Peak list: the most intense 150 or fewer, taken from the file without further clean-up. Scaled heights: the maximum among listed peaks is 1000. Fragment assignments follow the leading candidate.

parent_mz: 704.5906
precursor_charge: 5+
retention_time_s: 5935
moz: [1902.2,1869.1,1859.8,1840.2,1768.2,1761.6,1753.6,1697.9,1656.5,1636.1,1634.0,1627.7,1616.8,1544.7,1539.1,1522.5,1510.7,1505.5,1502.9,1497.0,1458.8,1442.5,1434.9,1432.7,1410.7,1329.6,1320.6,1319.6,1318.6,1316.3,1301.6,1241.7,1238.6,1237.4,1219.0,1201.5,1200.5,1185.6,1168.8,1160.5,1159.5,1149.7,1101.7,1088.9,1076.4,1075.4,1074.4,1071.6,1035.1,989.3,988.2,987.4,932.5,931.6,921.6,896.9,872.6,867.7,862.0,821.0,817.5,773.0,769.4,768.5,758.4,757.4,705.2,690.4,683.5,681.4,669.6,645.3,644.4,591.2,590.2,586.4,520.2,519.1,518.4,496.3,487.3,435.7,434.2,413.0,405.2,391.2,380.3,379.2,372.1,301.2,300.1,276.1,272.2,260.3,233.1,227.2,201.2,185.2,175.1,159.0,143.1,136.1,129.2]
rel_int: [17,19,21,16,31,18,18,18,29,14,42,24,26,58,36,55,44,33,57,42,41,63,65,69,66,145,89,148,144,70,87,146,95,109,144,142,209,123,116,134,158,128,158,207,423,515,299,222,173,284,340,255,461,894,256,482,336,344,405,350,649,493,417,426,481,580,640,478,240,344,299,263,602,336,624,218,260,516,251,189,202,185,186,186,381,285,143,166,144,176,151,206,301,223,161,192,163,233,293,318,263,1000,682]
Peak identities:
- b19^2, 931.6
- b17^2, 817.5
- y5, 590.2
- b6, 644.4
- b7, 757.4
- y4, 519.1
- y10, 1075.4
- y14^2 or b23^3, 773.0
- b27^3, 896.9
- b14^2, 690.4
- y10 iso1, 1076.4
- y19^3, 681.4
- b20^2, 988.2
- y1, 175.1
- y3, 391.2
- b6 iso1, 645.3
- y27^3, 921.6
- y4^2, 260.3
- b4, 434.2
- b8^2, 435.7
- b7^2, 379.2
- y12 iso1, 1319.6
- b13, 1241.7
- y12, 1318.6
- b23-H2O^2, 1149.7
- y11-H2O, 1185.6
- y12-NH3, 1301.6
- y26-H2O^2, 1316.3
- y14, 1544.7
- b17, 1634.0
- b17-NH3, 1616.8
Possible peptides: {"KGFTPLILAATAGHVGVVEILLDKGADIEAQSER": "99%"}
Error: +0.6 ppm | Matched intensity: 41% | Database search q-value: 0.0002 | Order not shown by the fragments: K1-T4, P5-L6, A9-G13, G16-V17, V18-E19, D23-K24, G25-D27, I28-E29, S32-E33

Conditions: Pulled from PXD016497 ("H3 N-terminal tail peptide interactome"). Sample source (organism): Xenopus laevis. Experimental condition: material: egg extract; extract: biotinylated H3.3 N-terminal tail peptide pull-down, streptavidin beads. Protease: trypsin. Data were collected with HCD fragmentation on Orbitrap Fusion. Expect fragment mass errors of up to 0.5 m/z.